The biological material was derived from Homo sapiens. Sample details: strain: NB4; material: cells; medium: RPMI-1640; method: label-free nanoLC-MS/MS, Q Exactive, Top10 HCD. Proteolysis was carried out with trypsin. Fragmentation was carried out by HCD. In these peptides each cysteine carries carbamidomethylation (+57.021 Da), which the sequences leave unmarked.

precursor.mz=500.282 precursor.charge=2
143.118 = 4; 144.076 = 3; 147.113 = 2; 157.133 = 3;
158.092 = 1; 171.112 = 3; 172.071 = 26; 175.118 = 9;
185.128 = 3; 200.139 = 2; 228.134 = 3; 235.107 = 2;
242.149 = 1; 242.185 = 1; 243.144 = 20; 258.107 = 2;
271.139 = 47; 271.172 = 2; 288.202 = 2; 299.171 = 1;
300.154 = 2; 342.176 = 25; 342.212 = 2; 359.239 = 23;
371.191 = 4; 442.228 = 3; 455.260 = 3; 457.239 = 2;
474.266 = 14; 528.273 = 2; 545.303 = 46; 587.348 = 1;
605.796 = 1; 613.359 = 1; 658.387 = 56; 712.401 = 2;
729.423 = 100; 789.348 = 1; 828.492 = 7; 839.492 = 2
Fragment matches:
175.118	y1
288.202	y2
359.239	y3
474.266	y4
545.303	y5
658.387	y6
729.423	y7
828.492	y8
172.071	b2
271.139	b3
342.176	b4
455.260	b5
158.092	y1-NH3
271.172	y2-NH3
342.212	y3-NH3
457.239	y4-NH3
528.273	y5-NH3
712.401	y7-NH3
144.076	a2
243.144	a3
143.118	int AV-CO
157.133	int AI-CO
171.112	int AV
185.128	int AI
242.149	int AVA
258.107	int ADA
300.154	int IAD
371.191	int AIAD
Proposed sequence: [Carbamyl]-GAVAIADAIR, 0.99
Matched intensity: 95% | Protein: Ran GTPase-activating protein 1 (RANGAP1, P46060) | Taxon: Homo sapiens | Observed mass: 998.549 Da | Order not fixed by the main ion series: G1-A2